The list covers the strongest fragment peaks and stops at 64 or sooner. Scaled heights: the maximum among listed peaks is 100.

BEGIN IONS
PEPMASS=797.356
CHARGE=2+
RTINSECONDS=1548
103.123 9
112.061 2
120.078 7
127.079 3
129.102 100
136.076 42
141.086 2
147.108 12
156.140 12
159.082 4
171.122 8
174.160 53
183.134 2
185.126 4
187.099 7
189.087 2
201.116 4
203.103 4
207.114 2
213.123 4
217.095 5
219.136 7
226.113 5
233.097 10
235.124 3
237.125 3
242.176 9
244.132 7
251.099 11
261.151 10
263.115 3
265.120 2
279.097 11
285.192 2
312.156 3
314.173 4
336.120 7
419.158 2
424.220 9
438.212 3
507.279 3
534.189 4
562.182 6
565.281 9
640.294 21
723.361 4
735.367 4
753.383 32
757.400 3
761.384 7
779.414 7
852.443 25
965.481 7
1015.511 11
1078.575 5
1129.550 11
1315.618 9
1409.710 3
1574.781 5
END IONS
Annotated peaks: 424.22 -> y3 +YNK, 640.29 -> y5 +SE, 753.38 -> y6 +L, 852.44 -> y7 +V, 1015.51 -> y8 +Y, 1129.55 -> y9 +N, 565.28 -> y9++, 1315.62 -> y11 +GE, 279.10 -> b2 +YD, 336.12 -> b3 +G, 129.10 -> y1-H2O, 244.13 -> y2-NH3, 735.37 -> y6-H2O, 562.18 -> b5-NH3, 251.10 -> a2, 136.08 -> Imm-Y
Top candidate: YDGENYVLSEYNK - 0.99
Modifications: none; Molecular formula: C71H100N16O26; Monoisotopic mass: 1592.6995 Da; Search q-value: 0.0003; Observed mass: 1592.697 Da

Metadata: Protease: trypsin.